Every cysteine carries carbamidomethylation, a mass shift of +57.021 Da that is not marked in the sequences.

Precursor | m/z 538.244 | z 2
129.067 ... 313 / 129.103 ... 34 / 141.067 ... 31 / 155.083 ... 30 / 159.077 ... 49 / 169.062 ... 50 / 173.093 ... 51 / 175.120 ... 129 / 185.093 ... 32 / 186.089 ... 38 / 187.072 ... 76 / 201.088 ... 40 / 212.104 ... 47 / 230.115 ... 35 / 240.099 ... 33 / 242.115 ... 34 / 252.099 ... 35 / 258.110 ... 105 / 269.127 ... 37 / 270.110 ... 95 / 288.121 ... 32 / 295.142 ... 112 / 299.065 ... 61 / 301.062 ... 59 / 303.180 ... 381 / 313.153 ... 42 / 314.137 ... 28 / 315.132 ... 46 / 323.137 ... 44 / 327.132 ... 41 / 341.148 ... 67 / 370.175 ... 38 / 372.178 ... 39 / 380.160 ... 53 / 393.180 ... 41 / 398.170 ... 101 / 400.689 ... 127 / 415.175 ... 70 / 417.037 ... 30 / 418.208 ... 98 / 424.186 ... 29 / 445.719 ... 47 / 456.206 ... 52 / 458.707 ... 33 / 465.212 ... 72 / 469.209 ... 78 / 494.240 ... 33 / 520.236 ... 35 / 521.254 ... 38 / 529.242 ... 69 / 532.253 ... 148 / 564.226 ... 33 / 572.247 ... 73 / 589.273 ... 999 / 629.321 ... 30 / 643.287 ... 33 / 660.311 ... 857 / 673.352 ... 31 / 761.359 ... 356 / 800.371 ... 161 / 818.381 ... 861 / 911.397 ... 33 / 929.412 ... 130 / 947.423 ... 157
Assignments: y1 +R (175.120), y3 +GA (303.180), y4 +D (418.208), y5 +N (532.253), y6 +G (589.273), y6++ (295.142), y7 +A (660.311), y8 +T (761.359), y9 +G (818.381), y10 +E (947.423), b2 +GA (129.067), b3 +E (258.110), b4 +G (315.132), y6-NH3 (572.247), y7-NH3 (643.287), y8-H2O++ (372.178), y9-H2O (800.371), y9-H2O++ (400.689), y10-H2O (929.412), y10-H2O++ (465.212), b3-H2O (240.099), b5-H2O (398.170), b6-H2O (469.209), a3 (230.115), parent-H2O++ (529.242), internal-GT-H2O (141.067), internal-TA-H2O (155.083), internal-GT (159.077), internal-EG-H2O (169.062), internal-TA (173.093), internal-EG (187.072), internal-AE (201.088), internal-EGT-H2O (270.110), internal-EGT (288.121)
Peptide call: GAEGTAGNDGAR - secure, 99%
Modified residues: none | Elemental formula: C40H66N16O19 | Calculated monoisotopic mass: 1074.4690 Da | Matched intensity: 83% | Bonds covered: 9 of 11 | Protein match: Collagen alpha-2(V) chain (COL5A2, P05997) | Location: 786-797

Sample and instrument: The sample was obtained from Homo sapiens. The sample: material: decellularized lung tissue. Enzyme used for proteolysis: trypsin. MS2 spectra: HCD, acquired on Orbitrap Fusion Lumos.